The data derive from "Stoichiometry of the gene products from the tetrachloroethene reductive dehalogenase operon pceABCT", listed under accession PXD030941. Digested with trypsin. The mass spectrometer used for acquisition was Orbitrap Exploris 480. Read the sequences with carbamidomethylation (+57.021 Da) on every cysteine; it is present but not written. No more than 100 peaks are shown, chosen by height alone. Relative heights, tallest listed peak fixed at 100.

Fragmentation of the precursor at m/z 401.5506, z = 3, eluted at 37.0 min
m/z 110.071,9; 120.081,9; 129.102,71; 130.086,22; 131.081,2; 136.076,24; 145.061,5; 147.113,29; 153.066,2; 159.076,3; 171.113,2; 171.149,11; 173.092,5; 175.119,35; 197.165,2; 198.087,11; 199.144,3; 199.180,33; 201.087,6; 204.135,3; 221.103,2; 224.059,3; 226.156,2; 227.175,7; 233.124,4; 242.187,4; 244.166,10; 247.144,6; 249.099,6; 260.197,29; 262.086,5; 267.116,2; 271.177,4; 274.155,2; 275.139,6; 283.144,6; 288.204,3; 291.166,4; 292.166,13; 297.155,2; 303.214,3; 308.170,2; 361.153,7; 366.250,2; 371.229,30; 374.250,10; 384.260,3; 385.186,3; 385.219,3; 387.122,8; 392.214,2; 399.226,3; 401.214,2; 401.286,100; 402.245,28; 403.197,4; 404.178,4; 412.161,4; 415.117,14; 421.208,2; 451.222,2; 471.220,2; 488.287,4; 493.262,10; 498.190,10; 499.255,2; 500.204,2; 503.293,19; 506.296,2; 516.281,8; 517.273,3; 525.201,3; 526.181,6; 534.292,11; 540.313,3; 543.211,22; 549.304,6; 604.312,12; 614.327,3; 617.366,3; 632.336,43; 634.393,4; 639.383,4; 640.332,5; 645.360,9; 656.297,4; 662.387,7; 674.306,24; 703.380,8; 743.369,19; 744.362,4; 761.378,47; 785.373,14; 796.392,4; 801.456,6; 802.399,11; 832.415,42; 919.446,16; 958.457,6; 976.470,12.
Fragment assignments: 175.119 [y1 +R]; 303.214 [y2 +K]; 374.250 [y3 +A]; 503.293 [y4 +E]; 632.336 [y5 +E]; 761.378 [y6 +E]; 832.415 [y7 +A]; 919.446 [y8 +S]; 976.470 [y9 +G]; 227.175 [b2 +LI]; 371.229 [b4 +GS]; 614.327 [y5-18]; 743.369 [y6-18]; 451.222 [y8-18^2]; 958.457 [y9-18]; 199.180 [a2]
Putative peptide: LIGSAEEEAKR - 99%
Elemental formula: C50H87N15O19; Calculated mass: 1201.6303 Da; Precursor error: -0.2 ppm; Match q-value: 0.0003; Stretches of unproven order: none